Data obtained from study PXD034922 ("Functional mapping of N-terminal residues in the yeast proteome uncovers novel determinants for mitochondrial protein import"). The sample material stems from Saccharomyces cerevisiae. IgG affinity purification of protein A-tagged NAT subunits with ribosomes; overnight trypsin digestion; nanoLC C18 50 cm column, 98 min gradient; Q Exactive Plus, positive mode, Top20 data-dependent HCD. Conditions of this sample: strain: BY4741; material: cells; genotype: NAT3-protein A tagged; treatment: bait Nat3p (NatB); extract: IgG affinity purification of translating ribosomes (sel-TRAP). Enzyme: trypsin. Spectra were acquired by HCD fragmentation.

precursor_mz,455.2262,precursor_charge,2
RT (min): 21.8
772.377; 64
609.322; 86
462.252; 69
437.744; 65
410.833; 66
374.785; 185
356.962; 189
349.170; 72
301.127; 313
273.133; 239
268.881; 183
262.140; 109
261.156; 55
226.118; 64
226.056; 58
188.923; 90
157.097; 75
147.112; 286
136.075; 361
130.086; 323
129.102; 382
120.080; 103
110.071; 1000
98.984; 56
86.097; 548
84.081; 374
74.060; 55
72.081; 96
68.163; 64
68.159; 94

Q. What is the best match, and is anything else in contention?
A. {"HYFLSDK": "confident, 99%"}

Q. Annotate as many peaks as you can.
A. 147.112 [y1] | 262.140 [y2] | 349.170 [y3] | 462.252 [y4] | 609.322 [y5] | 772.377 [y6] | 301.127 [b2] | 129.102 [y1-H2O] | 130.086 [y1-NH3] | 273.133 [a2] | 261.156 [int FL] | 84.081 [K-NH3 immonium] | 86.097 [L/I immonium] | 110.071 [H immonium] | 120.080 [F immonium] | 136.075 [Y immonium]